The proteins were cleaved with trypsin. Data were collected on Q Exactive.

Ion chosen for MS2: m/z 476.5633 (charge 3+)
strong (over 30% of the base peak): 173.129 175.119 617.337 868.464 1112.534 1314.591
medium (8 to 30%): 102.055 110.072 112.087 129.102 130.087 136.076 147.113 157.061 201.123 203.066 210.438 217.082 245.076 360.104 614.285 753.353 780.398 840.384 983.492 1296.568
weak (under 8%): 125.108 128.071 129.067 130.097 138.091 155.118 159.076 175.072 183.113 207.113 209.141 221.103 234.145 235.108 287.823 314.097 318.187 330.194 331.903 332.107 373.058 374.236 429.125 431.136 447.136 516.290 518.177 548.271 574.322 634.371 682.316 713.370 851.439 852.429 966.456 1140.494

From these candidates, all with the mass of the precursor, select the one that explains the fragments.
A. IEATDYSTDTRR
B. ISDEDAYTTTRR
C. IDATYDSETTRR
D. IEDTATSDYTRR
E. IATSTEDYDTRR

ISDEDAYTTTRR, labeled B. Ion matches (b and y): 2 for A, 7 for B, 2 for C, 2 for D and 2 for E.

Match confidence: 99%
Identified fragments: 1314.591 y11; 868.464 y7; 175.119 y1; 173.129 a2; 1112.534 y9; 617.337 y5-NH3; 201.123 b2; 245.076 int(DE); 983.492 y8; 203.066 int(SD); 136.076 imm. Y; 614.285 y10 2+; 360.104 int(DED); 780.398 y6-NH3; 217.082 int(DE-CO); 112.087 imm. R-NH3; 102.055 imm. E; 175.072 int(SD-CO); 966.456 y8-NH3; 516.290 y4-NH3; 447.136 int(SDED); 314.097 int(SDE-H2O); 332.107 int(SDE); 183.113 b2-H2O; 207.113 int(AY-CO); 851.439 y7-NH3; 235.108 int(AY)